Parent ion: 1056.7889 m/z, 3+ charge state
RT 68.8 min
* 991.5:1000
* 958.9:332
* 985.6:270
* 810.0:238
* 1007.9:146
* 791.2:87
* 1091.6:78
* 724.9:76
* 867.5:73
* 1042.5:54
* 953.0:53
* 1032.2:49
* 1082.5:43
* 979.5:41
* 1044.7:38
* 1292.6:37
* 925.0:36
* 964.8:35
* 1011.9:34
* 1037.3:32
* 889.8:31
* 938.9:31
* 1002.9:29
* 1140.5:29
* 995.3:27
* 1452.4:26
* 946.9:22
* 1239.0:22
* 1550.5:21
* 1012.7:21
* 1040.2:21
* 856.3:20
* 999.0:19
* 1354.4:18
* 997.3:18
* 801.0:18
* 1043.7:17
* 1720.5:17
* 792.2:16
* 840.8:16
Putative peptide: (tmt)-SYQNS(ph)PS(ph)S(ph)DDGIRPLPEYSTEK(tmt) (50%); or (tmt)-S(ph)YQNS(ph)PSS(ph)DDGIRPLPEYSTEK(tmt) (10%); or (tmt)-S(ph)YQNSPS(ph)S(ph)DDGIRPLPEYSTEK(tmt) (10%); or (tmt)-S(ph)YQNS(ph)PS(ph)SDDGIRPLPEYSTEK(tmt) (5%); or none of these (25%)
Localization is not certain.
Neutral mass: 3167.345 Da
Peak assignments (first sequence):
* 991.5:1000 (?)
* 958.9:332 (?)
* 985.6:270 (y6)
* 810.0:238 (y12^2)
* 1007.9:146 (?)
* 791.2:87 (b5-H3PO4)
* 1091.6:78 (y17-H3PO4^2)
* 724.9:76 (y10^2)
* 867.5:73 (y13^2)
* 1042.5:54 (?)
* 953.0:53 (?)
* 1032.2:49 (?)
* 1082.5:43 (y7)
* 979.5:41 (?)
* 1044.7:38 (?)
* 1292.6:37 (y9)
* 925.0:36 (y14^2)
* 964.8:35 (?)
* 1011.9:34 (?)
* 1037.3:32 (?)
* 889.8:31 (b13-H3PO4^2)
* 938.9:31 (?)
* 1002.9:29 (?)
* 1140.5:29 (y17^2)
* 995.3:27 (b15-H3PO4^2)
* 1452.4:26 (b10-H3PO4)
* 946.9:22 (?)
* 1239.0:22 (?)
* 1550.5:21 (b10)
* 1012.7:21 (?)
* 1040.2:21 (?)
* 856.3:20 (?)
* 999.0:19 (?)
* 1354.4:18 (?)
* 997.3:18 (?)
* 801.0:18 (?)
* 1043.7:17 (?)
* 1720.5:17 (?)
* 792.2:16 (b5-H3PO4 isotope)
* 840.8:16 (?)

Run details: Source species: Homo sapiens. Conditions of this sample: strain: HEK293T; material: cells; extract: phosphopeptide enrichment (Fe-NTA); fraction: 4. The digest was prepared with trypsin. The measurements used Orbitrap Fusion Lumos as the mass spectrometer and CID for fragmentation. Low-resolution MS/MS; allow 0.5 m/z on fragment masses.